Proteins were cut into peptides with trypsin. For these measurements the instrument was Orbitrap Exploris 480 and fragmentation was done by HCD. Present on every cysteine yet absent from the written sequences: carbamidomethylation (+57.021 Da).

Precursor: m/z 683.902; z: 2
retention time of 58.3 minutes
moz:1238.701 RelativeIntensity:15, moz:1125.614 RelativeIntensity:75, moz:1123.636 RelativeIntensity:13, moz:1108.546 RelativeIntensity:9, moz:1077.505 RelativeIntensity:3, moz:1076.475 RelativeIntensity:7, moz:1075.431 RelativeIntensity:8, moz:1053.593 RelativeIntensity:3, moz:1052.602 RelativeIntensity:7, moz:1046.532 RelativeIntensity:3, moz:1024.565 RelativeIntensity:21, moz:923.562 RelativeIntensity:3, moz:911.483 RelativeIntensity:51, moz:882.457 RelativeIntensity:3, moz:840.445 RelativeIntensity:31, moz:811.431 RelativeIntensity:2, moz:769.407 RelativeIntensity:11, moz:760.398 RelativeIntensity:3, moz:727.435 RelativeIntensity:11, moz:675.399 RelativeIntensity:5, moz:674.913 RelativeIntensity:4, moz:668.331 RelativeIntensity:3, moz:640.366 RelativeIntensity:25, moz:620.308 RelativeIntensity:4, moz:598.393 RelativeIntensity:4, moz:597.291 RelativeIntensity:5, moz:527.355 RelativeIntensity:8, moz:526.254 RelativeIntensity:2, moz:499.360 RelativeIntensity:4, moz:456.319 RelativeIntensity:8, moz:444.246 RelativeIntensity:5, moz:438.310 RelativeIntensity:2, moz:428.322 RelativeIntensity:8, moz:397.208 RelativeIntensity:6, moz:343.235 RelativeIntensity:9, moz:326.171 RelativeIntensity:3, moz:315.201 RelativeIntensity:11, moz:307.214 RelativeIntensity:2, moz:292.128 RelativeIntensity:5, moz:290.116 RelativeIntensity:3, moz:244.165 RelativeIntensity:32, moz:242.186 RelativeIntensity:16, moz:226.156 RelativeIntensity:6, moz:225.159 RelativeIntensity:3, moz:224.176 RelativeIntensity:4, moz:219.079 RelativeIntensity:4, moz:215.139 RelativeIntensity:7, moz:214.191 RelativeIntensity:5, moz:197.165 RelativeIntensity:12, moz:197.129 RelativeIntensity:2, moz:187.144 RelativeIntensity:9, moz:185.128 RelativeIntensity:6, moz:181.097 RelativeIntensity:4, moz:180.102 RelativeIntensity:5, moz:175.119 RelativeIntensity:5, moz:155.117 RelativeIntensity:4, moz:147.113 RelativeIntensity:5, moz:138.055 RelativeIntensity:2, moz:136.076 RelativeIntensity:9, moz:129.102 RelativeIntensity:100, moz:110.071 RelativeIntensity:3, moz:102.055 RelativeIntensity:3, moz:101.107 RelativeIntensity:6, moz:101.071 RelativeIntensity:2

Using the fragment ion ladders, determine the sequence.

The precursor m/z of 683.902 at charge 2+ translates to a neutral mass of 1365.789 Da.

Here is the y series, read from the C-terminus and starting from water plus a proton (19.018):
y1 147.113: +128.095 = K
y2 244.165: +97.052 = P
y3 315.201: +71.036 = A
y4 444.246: +129.045 = E
y6 640.366: +196.120 = a gap that may be P + V (this step gives no order)
y7 769.407: +129.041 = E
y8 840.445: +71.038 = A
y9 911.483: +71.038 = A
y10 1024.565: +113.082 = L/I
y11 1125.614: +101.049 = T
y12 1238.701: +113.087 = L/I
Last y ion to whole peptide (MH+): 128.10 = K

b ions: N-terminus first, starting mass one proton (1.007):
b2 242.186: +241.179 = a gap that may be K + L/I (this step gives no order)
b3 343.235: +101.049 = T
b4 456.319: +113.084 = L/I
b5 527.355: +71.036 = A
b6 598.393: +71.038 = A
b7 727.435: +129.042 = E
b9 923.562: +196.127 = a gap that may be P + V (this step gives no order)
b10 1052.602: +129.040 = E
b11 1123.636: +71.034 = A
The gap from the last b ion to the whole peptide (MH+, less water) is 225.15, which corresponds to a gap that may be K + P (this step gives no order)

So far the sequence reads KLTLAAE[gap 196.127]EAPK, with masses in place of the unread parts. Mass does not tell L from I, so L stands for either.

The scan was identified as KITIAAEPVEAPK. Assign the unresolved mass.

PV accounts for the 196.127 gap (calc. 196.121).
The whole peptide comes to 1365.787 Da, against 1365.789 measured.

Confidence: confident, 99%
Fragment assignments:
ion	m/z
y1-H2O	129.102
y11	1125.614
y9	911.483
y2	244.165
y8	840.445
y6	640.366
y10	1024.565
b2	242.186
y12	1238.701
b11	1123.636
y7	769.407
y3	315.201
b7	727.435
b3	343.235
internal IT-CO	187.144
b4	456.319
a4	428.322
b5	527.355
internal IT	215.139
b10	1052.602
a1	101.107
internal IA	185.128
y2-H2O	226.156
internal AEPV	397.208
y4	444.246
a2	214.191
y1	147.113
b6	598.393
b2-H2O	224.176
a5	499.360
b2-NH3	225.159
internal EPV	326.171
b9	923.562
E immonium	102.055
b4-H2O	438.310
internal PV	197.129